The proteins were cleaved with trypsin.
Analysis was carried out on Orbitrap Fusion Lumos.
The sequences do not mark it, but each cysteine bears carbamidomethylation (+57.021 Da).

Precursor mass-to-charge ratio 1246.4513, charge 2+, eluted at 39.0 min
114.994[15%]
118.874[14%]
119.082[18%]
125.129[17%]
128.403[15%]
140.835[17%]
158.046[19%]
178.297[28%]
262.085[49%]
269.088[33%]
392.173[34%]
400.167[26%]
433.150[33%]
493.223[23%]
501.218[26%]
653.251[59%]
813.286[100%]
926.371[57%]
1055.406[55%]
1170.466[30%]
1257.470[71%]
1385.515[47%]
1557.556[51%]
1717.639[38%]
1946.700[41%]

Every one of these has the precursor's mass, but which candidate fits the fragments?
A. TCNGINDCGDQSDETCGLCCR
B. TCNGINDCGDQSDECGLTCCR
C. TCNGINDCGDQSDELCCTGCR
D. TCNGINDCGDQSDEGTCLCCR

(C)

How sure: 99%
Annotation:
* 262.085 = b2
* 392.173 = y3
* 433.150 = b4
* 493.223 = y4
* 653.251 = y5
* 813.286 = y6
* 926.371 = y7
* 1055.406 = y8
* 1257.470 = y10
* 1385.515 = y11
* 1557.556 = y13
* 1946.700 = y16